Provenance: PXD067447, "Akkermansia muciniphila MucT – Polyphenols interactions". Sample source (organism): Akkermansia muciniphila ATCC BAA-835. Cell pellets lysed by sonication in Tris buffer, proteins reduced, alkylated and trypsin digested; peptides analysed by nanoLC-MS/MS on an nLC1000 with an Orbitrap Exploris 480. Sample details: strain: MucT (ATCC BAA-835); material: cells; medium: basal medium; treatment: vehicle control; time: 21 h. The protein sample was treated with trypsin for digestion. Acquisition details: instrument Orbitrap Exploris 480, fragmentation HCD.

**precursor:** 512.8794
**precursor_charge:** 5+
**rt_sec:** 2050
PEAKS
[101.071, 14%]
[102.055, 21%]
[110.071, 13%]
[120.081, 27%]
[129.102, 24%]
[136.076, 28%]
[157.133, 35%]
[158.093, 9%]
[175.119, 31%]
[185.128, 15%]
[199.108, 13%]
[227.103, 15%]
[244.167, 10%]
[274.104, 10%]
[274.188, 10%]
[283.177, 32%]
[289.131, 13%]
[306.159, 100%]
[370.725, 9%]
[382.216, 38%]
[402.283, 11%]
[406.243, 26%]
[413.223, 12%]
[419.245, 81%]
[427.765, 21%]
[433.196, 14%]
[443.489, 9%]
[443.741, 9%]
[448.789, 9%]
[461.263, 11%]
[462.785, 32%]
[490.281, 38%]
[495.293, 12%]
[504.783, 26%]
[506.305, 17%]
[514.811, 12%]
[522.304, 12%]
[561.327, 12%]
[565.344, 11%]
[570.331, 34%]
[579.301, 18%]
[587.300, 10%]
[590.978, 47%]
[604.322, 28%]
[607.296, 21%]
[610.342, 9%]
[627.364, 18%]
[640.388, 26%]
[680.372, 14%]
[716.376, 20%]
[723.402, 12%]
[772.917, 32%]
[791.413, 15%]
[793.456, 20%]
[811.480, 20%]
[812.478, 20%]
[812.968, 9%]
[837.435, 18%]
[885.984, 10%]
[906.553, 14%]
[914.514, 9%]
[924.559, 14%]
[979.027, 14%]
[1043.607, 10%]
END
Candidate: KRNLDLALSQIQKDFGENAIMR
Chance of being right: 99%
Error: +0.6 ppm | Bond coverage: 14 of 21 | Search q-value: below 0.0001 | From protein: Protein RecA (recA, B2UPW5) | Organism: Akkermansia muciniphila | Precursor neutral mass: 2559.361 Da
Annotated peaks: 175.119 y1; 306.159 y2; 419.245 y3; 490.281 y4; 604.322 y5; 627.364 b5; 370.725 b6++; 811.480 b7; 406.243 b7++; 924.559 b8; 462.785 b8++; 506.305 b9++; 570.331 b10++; 812.478 b14++; 885.984 b15++; 914.514 b16++; 979.027 b17++; 158.093 y1-NH3; 289.131 y2-NH3; 587.300 y5-NH3; 382.216 b3-NH3; 610.342 b5-NH3; 723.402 b6-NH3; 793.456 b7-H2O; 906.553 b8-H2O; 561.327 b10-H2O++; 157.133 internal LA-CO; 185.128 internal LA; 101.071 imm Q; 102.055 imm E; 120.081 imm F